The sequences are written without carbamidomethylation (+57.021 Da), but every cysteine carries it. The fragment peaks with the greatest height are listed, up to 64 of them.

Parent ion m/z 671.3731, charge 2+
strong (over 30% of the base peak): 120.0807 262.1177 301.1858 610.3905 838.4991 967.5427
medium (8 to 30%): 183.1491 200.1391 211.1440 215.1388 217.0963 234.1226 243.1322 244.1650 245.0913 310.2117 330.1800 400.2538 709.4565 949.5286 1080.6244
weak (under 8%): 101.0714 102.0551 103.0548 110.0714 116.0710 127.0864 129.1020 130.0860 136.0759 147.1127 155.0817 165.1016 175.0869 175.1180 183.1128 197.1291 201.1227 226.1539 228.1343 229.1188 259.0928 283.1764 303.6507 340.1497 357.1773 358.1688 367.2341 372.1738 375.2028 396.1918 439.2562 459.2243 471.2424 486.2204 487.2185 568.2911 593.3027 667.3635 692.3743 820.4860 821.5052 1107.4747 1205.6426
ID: FNIEEVPIVGPK
Chance of being right: 99%
Next best: none in contention
Modifications: none; Error: -1.8 ppm; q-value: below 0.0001; Protein match: DNA topoisomerase 4 subunit A (parC, A0AAX1K3Q6); Protein positions: 667-678; Taxon: Streptococcus mutans; Precursor neutral mass: 1340.732 Da
Ion assignments:
ion	m/z
imm. F	120.0807
b2+	262.1177
y6+	610.3905
y9+	967.5427
y8+	838.4991
y3+	301.1858
y7+	709.4565
y4+	400.2538
y10+	1080.6244
b2-NH3+	245.0913
int. NI-CO	200.1391
a2+	234.1226
y9-H2O+	949.5286
int. PI	211.1440
int. IE	243.1322
int. VPI	310.2117
int. PI-CO	183.1491
y2+	244.1650
int. IE-CO	215.1388
y1-H2O+	129.1020
int. IEE	372.1738
b3+	375.2028
int. PIVG	367.2341
y1+	147.1127
int. NI	228.1343
int. EV-CO	201.1227
int. EE	259.0928
y8-H2O+	820.4860
y2-H2O+	226.1539
int. GP	155.0817
imm. E	102.0551
int. EVPI	439.2562
int. EV	229.1188
b4-NH3+	487.2185
y1-NH3+	130.0860
int. VP	197.1291
int. NIE	357.1773
y3-H2O+	283.1764
int. GP-CO	127.0864
int. NIEE	486.2204
int. IEEV	471.2424

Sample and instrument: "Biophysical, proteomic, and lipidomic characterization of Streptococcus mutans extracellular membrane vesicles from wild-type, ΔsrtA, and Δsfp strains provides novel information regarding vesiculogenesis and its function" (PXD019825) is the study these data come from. Taxonomy: Streptococcus mutans serotype C. The sample: material: cytoplasmic membrane; medium: Terleckyj defined medium; genotype: srtA deletion. Enzymatic digestion was performed using trypsin. Measured on Q Exactive HF.